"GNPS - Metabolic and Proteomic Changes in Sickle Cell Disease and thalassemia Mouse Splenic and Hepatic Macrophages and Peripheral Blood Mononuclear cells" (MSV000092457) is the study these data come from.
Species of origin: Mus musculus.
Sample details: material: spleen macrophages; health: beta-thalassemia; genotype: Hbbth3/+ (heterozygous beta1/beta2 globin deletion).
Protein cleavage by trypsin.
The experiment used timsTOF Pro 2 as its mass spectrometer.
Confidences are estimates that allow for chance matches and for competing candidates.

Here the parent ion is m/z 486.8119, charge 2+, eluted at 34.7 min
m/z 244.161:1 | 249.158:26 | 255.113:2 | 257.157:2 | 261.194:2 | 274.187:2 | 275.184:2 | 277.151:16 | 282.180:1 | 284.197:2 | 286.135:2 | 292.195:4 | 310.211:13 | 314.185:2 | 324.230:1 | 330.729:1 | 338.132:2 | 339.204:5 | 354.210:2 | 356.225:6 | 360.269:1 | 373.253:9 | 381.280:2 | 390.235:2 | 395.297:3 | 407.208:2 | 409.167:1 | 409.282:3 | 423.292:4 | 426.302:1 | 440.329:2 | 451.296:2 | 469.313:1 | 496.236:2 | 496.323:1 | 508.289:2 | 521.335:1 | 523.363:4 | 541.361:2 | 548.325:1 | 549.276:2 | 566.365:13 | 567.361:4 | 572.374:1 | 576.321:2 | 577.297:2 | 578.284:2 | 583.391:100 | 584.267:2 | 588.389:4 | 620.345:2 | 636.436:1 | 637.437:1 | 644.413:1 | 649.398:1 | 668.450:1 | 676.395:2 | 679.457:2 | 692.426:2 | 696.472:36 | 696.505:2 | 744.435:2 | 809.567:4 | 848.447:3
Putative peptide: YLLPIVVR
Estimated confidence: almost certain
PTMs: none
Bond coverage: 5 of 7
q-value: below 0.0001
Protein match: Serine/threonine-protein phosphatase 4 regulatory subunit 1 (Ppp4r1, Q8K2V1)
Location: 131-138
Measured neutral mass: 971.609 Da
Fragment ions: 249.158: a2, 257.157: y2-NH3, 274.187: y2, 277.151: b2, 292.195: y5^2, 310.211: internal-PIV, 356.225: y3-NH3, 373.253: y3, 390.235: b3, 423.292: internal-LPIV, 469.313: y4-NH3, 566.365: y5-NH3, 583.391: y5, 679.457: y6-NH3, 696.472: y6, 809.567: y7